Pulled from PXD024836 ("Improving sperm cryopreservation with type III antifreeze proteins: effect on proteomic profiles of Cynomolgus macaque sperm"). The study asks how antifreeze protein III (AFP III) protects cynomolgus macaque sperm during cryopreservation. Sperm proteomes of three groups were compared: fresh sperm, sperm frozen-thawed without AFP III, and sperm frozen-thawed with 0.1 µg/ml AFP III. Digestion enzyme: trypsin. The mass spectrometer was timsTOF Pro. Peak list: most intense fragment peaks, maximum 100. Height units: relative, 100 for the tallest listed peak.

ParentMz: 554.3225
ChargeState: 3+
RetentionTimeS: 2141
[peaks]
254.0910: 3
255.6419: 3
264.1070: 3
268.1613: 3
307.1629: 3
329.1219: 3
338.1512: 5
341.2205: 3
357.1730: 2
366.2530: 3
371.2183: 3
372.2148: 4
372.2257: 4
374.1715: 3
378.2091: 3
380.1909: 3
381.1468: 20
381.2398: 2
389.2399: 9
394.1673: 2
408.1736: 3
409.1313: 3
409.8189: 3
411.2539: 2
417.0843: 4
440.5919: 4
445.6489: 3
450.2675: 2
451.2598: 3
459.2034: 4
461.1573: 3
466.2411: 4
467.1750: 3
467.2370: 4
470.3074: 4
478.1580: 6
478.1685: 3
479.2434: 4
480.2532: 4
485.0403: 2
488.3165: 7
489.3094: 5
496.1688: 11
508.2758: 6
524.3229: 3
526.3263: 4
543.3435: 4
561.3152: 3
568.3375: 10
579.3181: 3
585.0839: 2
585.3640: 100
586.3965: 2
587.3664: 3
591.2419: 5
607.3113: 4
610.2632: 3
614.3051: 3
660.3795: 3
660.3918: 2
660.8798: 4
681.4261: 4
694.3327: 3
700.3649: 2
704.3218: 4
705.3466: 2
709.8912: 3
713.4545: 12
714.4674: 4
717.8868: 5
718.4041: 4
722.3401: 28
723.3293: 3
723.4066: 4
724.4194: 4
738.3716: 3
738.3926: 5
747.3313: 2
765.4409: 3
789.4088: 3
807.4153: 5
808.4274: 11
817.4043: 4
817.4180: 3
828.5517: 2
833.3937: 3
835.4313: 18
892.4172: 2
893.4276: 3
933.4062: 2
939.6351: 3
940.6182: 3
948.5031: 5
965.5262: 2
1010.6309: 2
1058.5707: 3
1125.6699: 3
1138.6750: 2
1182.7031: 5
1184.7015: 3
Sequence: LIDHGADILKPVTLR
Assignment confidence: 0.99
Modified residues: none | Formula: C75H129N21O21 | Precursor mass error: -12.9 ppm | Bond coverage: 11 of 14 | Residues whose order the peaks leave open: T13-R15
Annotated peaks: GADI internal = 357.1730 | y3-NH3 = 372.2257 | DHGA internal = 381.1468 | y3 = 389.2399 | PVTL internal = 411.2539 | y12+++ = 440.5919 | y4-H2O = 470.3074 | y4 = 488.3165 | y5-NH3 = 568.3375 | a6 = 579.3181 | y5 = 585.3640 | b6 = 607.3113 | y12++ = 660.3918 | b7-H2O = 704.3218 | y6 = 713.4545 | y13++ = 717.8868 | b7 = 722.3401 | y14-H2O++ = 765.4409 | b8-H2O = 817.4180 | b8 = 835.4313 | y8 = 939.6351 | b9 = 948.5031 | b10-H2O = 1058.5707 | y10 = 1125.6699 | y11 = 1182.7031